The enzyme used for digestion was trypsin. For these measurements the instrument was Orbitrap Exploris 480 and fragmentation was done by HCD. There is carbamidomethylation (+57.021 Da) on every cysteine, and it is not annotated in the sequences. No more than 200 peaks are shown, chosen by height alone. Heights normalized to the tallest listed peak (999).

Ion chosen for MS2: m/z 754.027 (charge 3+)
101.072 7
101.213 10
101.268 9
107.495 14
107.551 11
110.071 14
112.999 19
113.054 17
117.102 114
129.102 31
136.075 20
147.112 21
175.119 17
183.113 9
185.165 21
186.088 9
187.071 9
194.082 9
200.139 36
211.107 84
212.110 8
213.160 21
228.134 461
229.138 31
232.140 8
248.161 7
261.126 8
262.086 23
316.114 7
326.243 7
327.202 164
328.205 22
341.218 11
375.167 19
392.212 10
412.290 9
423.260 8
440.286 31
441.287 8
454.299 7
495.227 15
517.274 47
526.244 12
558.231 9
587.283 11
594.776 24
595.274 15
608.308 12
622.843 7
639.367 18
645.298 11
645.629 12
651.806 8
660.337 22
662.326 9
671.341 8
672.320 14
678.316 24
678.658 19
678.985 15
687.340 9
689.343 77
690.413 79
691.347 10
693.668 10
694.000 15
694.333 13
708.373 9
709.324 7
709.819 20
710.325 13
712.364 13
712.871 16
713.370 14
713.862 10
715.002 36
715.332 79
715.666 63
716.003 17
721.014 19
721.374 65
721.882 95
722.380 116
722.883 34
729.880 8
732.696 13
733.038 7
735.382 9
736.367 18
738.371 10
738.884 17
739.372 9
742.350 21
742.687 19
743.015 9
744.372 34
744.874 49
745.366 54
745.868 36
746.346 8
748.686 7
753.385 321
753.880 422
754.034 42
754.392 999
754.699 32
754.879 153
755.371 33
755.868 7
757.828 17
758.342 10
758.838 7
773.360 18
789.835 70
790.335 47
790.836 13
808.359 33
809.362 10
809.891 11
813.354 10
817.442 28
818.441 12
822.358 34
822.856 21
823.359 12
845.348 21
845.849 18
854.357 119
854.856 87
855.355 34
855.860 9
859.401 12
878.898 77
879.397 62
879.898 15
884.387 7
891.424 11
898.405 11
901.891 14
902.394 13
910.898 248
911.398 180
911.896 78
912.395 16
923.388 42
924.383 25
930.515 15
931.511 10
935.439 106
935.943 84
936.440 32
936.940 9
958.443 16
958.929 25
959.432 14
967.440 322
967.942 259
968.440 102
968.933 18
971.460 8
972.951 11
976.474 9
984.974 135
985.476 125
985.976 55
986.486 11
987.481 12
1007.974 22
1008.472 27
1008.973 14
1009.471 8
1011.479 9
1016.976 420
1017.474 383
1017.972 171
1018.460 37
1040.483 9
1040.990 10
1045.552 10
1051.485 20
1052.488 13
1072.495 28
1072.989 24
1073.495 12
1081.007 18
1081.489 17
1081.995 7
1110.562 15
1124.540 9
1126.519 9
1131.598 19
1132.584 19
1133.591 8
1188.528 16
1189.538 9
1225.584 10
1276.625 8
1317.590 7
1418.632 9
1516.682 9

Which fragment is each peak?
imm(Q) = 101.072, imm(H) = 110.071, y1+ = 175.119, internal-VI-CO = 185.165, a2+ = 200.139, b2-NH3+ = 211.107, b2-NH3+ iso1 = 212.110, internal-VI = 213.160, b2+ = 228.134, b2+ iso1 = 229.138, internal-VIL = 326.243, b3+ = 327.202, b3+ iso1 = 328.205, internal-QVI = 341.218, a4+ = 412.290, b4-NH3+ = 423.260, b4+ = 440.286, b4+ iso1 = 441.287, internal-QVIL = 454.299, y5+ = 517.274, y10++ = 526.244, y11++ = 594.776, y11++ iso1 = 595.274, y17+++ = 645.298, y17+++ iso1 = 645.629, b11-H2O++ = 660.337, y18+++ = 678.316, y13++ = 709.819, y13++ iso1 = 710.325, prec-CH4SO+++ = 732.696, y14++ = 789.835, y14++ iso1 = 790.335, y14++ iso2 = 790.836, y8+ = 808.359, y8+ iso1 = 809.362, y15-CH4SO++ = 822.358, y15-CH4SO++ iso1 = 822.856, y15-CH4SO++ iso2 = 823.359, y15-H2O++ = 845.348, y15-H2O++ iso1 = 845.849, y15++ = 854.357, y15++ iso1 = 854.856, y15++ iso2 = 855.355, y15++ iso3 = 855.860, y16-CH4SO++ = 878.898, y16-CH4SO++ iso1 = 879.397, y16-CH4SO++ iso2 = 879.898, y16-H2O++ = 901.891, y16-H2O++ iso1 = 902.394, y16++ = 910.898, y16++ iso1 = 911.398, y16++ iso2 = 911.896, y16++ iso3 = 912.395, y9+ = 923.388, y9+ iso1 = 924.383, y17-CH4SO++ = 935.439, y17-CH4SO++ iso1 = 935.943, y17-CH4SO++ iso2 = 936.440, y17-CH4SO++ iso3 = 936.940, y17-H2O++ = 958.443, y17-NH3++ = 958.929, y17-NH3++ iso1 = 959.432, y17++ = 967.440, y17++ iso1 = 967.942, y17++ iso2 = 968.440, y17++ iso3 = 968.933, y18-CH4SO++ = 984.974, y18-CH4SO++ iso1 = 985.476, y18-CH4SO++ iso2 = 985.976, y18-CH4SO++ iso3 = 986.486, y10-CH4SO+ = 987.481, y18-H2O++ = 1007.974, y18-H2O++ iso1 = 1008.472, y18-H2O++ iso2 = 1008.973, y18-H2O++ iso3 = 1009.471, y18++ = 1016.976, y18++ iso1 = 1017.474, y18++ iso2 = 1017.972, y10+ = 1051.485, y10+ iso1 = 1052.488, y19-NH3++ = 1072.495, y19-NH3++ iso1 = 1072.989, y19-NH3++ iso2 = 1073.495, y19++ = 1081.007, y11-CH4SO+ = 1124.540, y12+ = 1317.590, y13+ = 1418.632

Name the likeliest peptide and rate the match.
VQVILECTEHKDSGM[Oxidation]PGTSR (confidence 0.99)
Likely co-fragmented peptide: M[Oxidation]NLSNLKPAEGSTK, charge 2, m/z 753.39; its peaks: y1+ = 147.112, y2+ = 248.161, b2+ = 262.086, b3+ = 375.167, y4+ = 392.212, y7+ = 689.343, y8+ = 817.442, y11+ = 1131.598